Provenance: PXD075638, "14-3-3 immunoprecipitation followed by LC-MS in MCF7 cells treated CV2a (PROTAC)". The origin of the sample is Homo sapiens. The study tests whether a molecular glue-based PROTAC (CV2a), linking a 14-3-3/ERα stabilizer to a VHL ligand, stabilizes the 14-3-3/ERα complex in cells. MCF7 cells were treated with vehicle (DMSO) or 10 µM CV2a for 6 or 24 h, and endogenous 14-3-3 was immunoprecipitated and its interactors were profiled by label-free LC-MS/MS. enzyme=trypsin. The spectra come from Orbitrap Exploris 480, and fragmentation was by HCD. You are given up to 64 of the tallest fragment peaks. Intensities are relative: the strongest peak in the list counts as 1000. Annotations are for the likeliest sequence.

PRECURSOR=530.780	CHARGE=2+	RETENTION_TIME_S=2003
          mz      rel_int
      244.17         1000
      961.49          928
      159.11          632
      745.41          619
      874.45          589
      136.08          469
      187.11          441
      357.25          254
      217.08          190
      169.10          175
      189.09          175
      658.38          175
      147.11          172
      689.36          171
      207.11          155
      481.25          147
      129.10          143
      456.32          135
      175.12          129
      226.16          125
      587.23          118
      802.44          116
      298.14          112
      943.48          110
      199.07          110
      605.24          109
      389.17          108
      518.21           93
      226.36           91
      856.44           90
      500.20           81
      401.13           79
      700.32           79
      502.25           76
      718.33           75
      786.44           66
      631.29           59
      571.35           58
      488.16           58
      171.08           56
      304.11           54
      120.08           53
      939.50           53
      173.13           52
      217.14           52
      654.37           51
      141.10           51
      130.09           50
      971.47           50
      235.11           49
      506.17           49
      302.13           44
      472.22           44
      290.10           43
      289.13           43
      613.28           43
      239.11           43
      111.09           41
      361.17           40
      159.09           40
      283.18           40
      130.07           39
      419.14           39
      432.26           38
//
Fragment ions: {"y1 +K": 147.11, "y2 +P": 244.17, "y3 +L": 357.25, "y4 +V": 456.32, "y5 +D": 571.35, "y6 +S": 658.38, "y7 +S": 745.41, "y8 +E": 874.45, "y9 +S": 961.49, "b2 +VS": 187.11, "b6": 605.24, "y1-18": 129.10, "y1-17": 130.09, "y2-18": 226.16, "y8-18": 856.44, "y9-18": 943.48, "b2-18": 169.10, "b3-18": 298.14, "b6-18": 587.23, "a2": 159.11, "int. SE-28": 189.09, "int. SE-18": 199.07, "int. SE": 217.08, "int. SSD": 290.10, "int. SDV": 302.13, "int. SES": 304.11, "int. SSDV": 389.17, "int. ESSD": 419.14}
Match: VSESSDVLPK
Certainty: 99%
Modifications: none; Backbone bonds with an ion: 9 of 9; Specificity: one end was not made by the enzyme